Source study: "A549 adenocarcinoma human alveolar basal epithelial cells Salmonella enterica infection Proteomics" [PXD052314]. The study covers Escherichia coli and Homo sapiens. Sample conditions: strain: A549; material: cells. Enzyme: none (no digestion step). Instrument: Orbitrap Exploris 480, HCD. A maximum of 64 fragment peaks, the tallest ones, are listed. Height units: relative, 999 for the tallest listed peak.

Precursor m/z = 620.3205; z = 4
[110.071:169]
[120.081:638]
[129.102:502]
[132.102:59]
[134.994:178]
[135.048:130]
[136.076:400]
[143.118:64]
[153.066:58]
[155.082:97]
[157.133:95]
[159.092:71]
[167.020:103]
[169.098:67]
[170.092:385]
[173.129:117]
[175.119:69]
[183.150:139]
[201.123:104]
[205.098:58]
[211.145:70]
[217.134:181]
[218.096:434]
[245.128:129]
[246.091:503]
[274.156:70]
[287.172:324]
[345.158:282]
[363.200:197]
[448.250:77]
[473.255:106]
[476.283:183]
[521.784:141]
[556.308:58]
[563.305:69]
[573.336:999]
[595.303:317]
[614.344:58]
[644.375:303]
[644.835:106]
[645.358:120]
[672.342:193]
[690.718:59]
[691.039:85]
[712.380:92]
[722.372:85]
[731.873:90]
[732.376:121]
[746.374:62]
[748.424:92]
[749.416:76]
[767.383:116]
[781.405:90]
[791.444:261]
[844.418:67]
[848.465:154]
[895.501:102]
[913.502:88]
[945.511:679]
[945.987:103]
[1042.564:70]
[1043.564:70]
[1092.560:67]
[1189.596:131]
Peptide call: NMVPFPRLHFFM[Oxidation]PGFAPLTSR, probability 99%
Modified residues: oxidation on M12; Elemental formula: C117H172N30O26S2; Theoretical neutral mass: 2477.2500 Da; Precursor error: +1.1 ppm; Cleavages seen: 10 of 20; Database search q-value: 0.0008; Precursor neutral mass: 2477.253 Da
Ions assigned: 110.07 (H immonium) | 120.08 (F immonium) | 155.08 (internal PG) | 169.10 (internal AP) | 175.12 (y1) | 183.15 (internal PL-CO) | 205.10 (internal GF) | 211.15 (internal PL) | 218.10 (a2) | 245.13 (y2-NH3) | 246.09 (b2) | 287.17 (y5^2+) | 345.16 (b3) | 363.20 (y3) | 476.28 (y4) | 556.31 (y5-NH3) | 573.34 (y5) | 644.38 (y6) | 748.42 (internal PFPRLH) | 767.38 (b12^2+) | 791.44 (y7) | 844.42 (b14^2+) | 848.47 (y8) | 945.51 (y9)